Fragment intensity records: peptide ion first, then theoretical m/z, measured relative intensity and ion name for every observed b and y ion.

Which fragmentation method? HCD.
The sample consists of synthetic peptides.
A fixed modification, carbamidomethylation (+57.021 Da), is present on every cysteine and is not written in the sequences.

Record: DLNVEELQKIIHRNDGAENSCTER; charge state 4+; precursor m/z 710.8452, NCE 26
175.119,"2" y1
229.118,"18" b2
304.162,"1" y2
326.640,"2" y5²⁺
343.161,"16" b3
383.661,"1" y6²⁺
405.209,"2" y3
442.230,"4" b4
535.280,"2" b9²⁺
565.240,"4" y4
571.272,"1" b5
591.276,"1" y15³⁺
591.822,"1" b10²⁺
606.655,"1" b15³⁺
633.974,"1" y16³⁺
649.341,"2" b17³⁺
652.272,"5" y5
676.661,"1" y17³⁺
692.355,"7" b18³⁺
714.355,"5" y18³⁺
730.370,"3" b19³⁺
757.370,"10" y19³⁺
759.380,"2" b20³⁺
766.315,"4" y6
773.327,"8" y13²⁺
800.384,"49" y20³⁺
829.869,"7" y14²⁺
833.407,"38" y21³⁺
871.421,"100" y22³⁺
886.411,"3" y15²⁺
909.479,"1" b15²⁺
941.457,"1" b8
950.458,"2" y16²⁺
973.508,"2" b17²⁺
1014.487,"1" y17²⁺
1023.416,"2" y9
1038.029,"2" b18²⁺
1095.051,"1" b19²⁺

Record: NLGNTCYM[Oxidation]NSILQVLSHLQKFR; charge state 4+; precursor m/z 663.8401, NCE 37
175.119,"100" y1
228.134,"64" b2
414.746,"36" y6²⁺
458.262,"58" y7²⁺
514.804,"29" y8²⁺
564.338,"38" y9²⁺
578.341,"35" y4
628.367,"33" y10²⁺
684.909,"84" y11²⁺
691.425,"48" y5
741.451,"30" y12²⁺
841.989,"35" y14²⁺
915.506,"82" y15²⁺
915.516,"82" y7
1028.600,"85" y8

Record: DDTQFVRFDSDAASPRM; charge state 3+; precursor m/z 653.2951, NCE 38
150.058,"17" y1
231.061,"53" b2
332.109,"12" b3
403.212,"27" y3
490.244,"45" y4
561.281,"70" y5
626.791,"20" y11²⁺
632.318,"69" y6
676.325,"60" y12²⁺
749.859,"100" y13²⁺
813.888,"44" y14²⁺
834.377,"43" y8
864.412,"25" y15²⁺
1096.473,"19" y10

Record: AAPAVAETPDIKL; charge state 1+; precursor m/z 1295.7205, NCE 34
143.081,"2" b2
240.134,"24" b3
260.197,"47" y2
311.171,"57" b4
373.281,"32" y3
410.240,"56" b5
481.277,"29" b6
488.308,"7" y4
585.361,"100" y5
610.320,"19" b7
686.408,"34" y6
711.367,"21" b8
815.451,"8" y7
886.488,"18" y8
923.447,"2" b10
985.556,"6" y9
1036.531,"4" b11
1153.646,"27" y11
1164.626,"3" b12
1224.683,"2" y12